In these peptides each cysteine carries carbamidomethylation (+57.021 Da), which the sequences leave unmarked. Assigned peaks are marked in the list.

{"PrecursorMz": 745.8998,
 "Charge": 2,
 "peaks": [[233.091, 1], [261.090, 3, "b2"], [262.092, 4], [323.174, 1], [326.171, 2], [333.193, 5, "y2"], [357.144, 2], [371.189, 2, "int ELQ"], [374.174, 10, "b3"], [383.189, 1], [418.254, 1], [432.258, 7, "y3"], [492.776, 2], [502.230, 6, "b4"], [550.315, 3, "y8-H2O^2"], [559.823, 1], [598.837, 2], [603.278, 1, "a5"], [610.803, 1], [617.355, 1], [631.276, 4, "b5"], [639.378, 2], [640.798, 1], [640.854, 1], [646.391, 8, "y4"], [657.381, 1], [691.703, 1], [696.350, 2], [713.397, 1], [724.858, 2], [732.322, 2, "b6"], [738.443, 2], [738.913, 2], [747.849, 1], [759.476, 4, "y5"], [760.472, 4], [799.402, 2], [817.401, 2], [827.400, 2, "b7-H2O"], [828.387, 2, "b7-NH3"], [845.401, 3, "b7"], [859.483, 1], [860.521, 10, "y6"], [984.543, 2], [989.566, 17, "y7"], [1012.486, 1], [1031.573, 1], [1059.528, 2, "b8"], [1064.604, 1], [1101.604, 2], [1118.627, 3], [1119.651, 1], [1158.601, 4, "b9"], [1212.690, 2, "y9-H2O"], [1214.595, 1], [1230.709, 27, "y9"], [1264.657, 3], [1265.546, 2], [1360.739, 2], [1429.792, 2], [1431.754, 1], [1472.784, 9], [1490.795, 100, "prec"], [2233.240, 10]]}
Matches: {"MELQETIK[+86.0368]VWK": "90%"}
Observed mass: 1489.785 Da

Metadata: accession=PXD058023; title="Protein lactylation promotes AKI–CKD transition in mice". Sampled organism(s): Mus musculus. Experimental condition: material: kidney. The protease here was trypsin. MS instrument: timsTOF Pro. The peak lists were processed by MaxQuant, which moves fragments of known charge to their 1+ m/z.